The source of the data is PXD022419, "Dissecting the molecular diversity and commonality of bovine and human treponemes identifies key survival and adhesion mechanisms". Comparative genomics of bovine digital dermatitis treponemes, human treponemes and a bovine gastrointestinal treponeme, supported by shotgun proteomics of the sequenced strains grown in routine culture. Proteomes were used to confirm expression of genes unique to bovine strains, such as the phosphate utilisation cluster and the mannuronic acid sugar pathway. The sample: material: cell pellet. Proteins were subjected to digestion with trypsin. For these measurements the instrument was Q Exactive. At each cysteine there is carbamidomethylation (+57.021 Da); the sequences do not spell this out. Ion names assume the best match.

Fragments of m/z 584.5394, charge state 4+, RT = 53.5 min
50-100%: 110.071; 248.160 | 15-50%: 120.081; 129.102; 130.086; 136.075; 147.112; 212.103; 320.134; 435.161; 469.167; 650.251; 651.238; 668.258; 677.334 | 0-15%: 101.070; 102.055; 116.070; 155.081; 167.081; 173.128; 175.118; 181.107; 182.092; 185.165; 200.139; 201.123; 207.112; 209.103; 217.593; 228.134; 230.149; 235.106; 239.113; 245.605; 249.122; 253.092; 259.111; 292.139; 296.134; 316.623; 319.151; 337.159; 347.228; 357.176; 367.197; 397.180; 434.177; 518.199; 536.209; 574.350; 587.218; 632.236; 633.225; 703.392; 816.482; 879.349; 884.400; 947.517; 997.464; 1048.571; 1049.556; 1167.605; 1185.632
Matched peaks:
101.070  a1
102.055  immonium E
110.071  immonium H
116.070  y2-NH3++
129.102  y1-H2O
130.086  y1-NH3
147.112  y1
173.128  LS-CO internal
181.107  AH-CO internal
182.092  b2-H2O
200.139  NL-CO internal
201.123  LS internal
209.103  AH internal
212.103  PN internal
217.593  b4-H2O++
228.134  NL internal
230.149  y2-H2O
239.113  HT internal
248.160  y2
253.092  HD internal
296.134  SAH internal
319.151  b3-H2O
320.134  b3-NH3
337.159  b3
347.228  y3
357.176  LEN internal
397.180  SAHT internal
434.177  b4-H2O
435.161  b4-NH3
469.167  HDTD internal
536.209  b5-NH3
574.350  y5
650.251  b6-H2O
651.238  b6-NH3
668.258  b6
703.392  y6
816.482  y7
879.349  b8
947.517  y8
1048.571  y9
1167.605  y10-H2O
1185.632  y10
First choice: QAHDTDPNLSAHTMLENLVTK 99%
PTMs: none
Theoretical neutral mass: 2334.1274 Da
Precursor error: +0.5 ppm